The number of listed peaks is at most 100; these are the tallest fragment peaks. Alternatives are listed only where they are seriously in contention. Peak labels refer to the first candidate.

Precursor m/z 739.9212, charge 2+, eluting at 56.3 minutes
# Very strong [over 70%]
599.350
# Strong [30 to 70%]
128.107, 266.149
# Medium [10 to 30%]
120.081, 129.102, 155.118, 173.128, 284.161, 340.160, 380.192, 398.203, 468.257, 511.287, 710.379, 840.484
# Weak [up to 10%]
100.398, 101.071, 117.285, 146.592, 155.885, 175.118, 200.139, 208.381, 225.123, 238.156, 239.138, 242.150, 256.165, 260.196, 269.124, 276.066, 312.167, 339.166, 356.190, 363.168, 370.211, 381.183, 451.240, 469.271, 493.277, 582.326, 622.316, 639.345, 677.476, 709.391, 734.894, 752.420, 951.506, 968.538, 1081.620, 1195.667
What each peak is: y2 +KL (260.196), y6 (599.350), y8 +LQ (840.484), y9 +Q (968.538), y10 +L (1081.620), y11 +N (1195.667), b2 +[+42.0106]-LQ (284.161), b3 +N (398.203), b4 +L (511.287), b5 +Q (639.345), b6 +L (752.420), y6-NH3 (582.326), y7-NH3 (710.379), b2-H2O (266.149), b3-H2O (380.192), b3-NH3 (381.183), b4-H2O (493.277), b5-NH3 (622.316), a1 (128.107), a2 (256.165), a3 (370.211), int(AK) (200.139), int(LQ) (242.150), int(PGN) (269.124), int(PGNA) (340.160), int(QNL) (356.190), int(PGNAK) (468.257), imm. Q (101.071)
What it could be: {"[+42.0106]-LQNLQLQPGNAKL": 0.70}

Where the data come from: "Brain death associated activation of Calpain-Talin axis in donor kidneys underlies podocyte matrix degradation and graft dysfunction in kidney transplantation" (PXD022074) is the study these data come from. The sample was taken from Homo sapiens. Sample conditions: run type: fraction series; material: kidney cortex biopsy, pooled; fraction: gel slice 23. Digestion enzyme: trypsin. MS/MS acquired on Q Exactive HF.